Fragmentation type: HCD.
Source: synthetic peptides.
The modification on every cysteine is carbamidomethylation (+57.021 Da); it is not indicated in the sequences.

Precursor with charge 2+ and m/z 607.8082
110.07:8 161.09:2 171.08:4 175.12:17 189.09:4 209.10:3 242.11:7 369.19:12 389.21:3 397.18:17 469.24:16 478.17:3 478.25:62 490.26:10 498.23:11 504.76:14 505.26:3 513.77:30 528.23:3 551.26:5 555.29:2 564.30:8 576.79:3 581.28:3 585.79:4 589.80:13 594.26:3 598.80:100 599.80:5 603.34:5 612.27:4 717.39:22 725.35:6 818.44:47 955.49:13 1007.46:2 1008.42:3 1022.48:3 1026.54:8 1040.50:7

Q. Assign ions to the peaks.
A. y1 (175.12); y3 (389.21); y4 (490.26); y5 (603.34); y6 (717.39); y7 (818.44); y8 (955.49); y8^2 (478.25); y9 (1026.54); y9^2 (513.77); y10^2 (564.30); b2 (189.09); b4 (397.18); b5 (498.23); b6 (612.27); b7 (725.35); b10 (1040.50); y8-H2O^2 (469.24); y9-H2O^2 (504.76); y9-NH3^2 (505.26); y10-H2O^2 (555.29); b2-H2O (171.08); b3-H2O (242.11); b6-H2O (594.26); b10-H2O (1022.48); a2 (161.09); a4 (369.19); precursor-H2O^2 (598.80); int(AH) (209.10); imm. H (110.07)

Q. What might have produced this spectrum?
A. STAHTNITVDR 99%

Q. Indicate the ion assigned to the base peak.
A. m/z: 598.80 | Ion: precursor-H2O^2 | Description: the whole peptide after loss of water

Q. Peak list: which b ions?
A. b2, b4, b5, b6, b7 and b10.